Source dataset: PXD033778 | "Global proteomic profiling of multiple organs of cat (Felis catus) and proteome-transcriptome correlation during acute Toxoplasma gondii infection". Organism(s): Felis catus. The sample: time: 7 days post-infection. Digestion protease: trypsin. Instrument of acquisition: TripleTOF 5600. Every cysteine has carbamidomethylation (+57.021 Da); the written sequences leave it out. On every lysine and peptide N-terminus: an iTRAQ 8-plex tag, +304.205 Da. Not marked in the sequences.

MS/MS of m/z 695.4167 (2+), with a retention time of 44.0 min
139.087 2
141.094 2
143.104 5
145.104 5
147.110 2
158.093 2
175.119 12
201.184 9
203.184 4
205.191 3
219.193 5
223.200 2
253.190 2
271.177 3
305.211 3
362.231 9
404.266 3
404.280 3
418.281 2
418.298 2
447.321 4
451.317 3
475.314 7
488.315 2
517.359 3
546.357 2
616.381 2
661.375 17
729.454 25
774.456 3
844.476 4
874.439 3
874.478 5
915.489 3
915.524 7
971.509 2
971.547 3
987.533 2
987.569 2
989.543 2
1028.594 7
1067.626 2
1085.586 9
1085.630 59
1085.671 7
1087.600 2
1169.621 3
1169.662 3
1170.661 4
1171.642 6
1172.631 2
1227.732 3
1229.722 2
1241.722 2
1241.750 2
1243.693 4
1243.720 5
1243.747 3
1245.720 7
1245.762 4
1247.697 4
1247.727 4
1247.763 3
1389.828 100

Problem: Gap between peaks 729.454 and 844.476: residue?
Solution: gap=115.022; residue=aspartate (D); residue mass=115.027

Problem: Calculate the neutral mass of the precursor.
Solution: Multiplying (m/z − 1.00728) by 2 gives a neutral mass of 1388.819 Da.

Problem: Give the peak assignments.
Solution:
mz,ion
175.12,y1 +R
488.32,y4 +SLL
616.38,y5 +Q
729.45,y6 +I
844.48,y7 +D
915.52,y8 +A
1028.59,y9 +L
362.23,b1 +G
475.31,b2 +L
546.36,b3 +A
661.38,b4 +D
774.46,b5 +I
989.54,b7 +QS
158.09,y1-NH3
271.18,y2-NH3
971.55,b7-H2O
1085.63,b8-NH3
447.32,a2
1389.83,prec
305.21,intact tag

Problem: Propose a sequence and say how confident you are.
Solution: GLADIQSLLR
Reliability: 0.99
Alternative assignments: none

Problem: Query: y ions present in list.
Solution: y1, y4, y5, y6, y7, y8 and y9.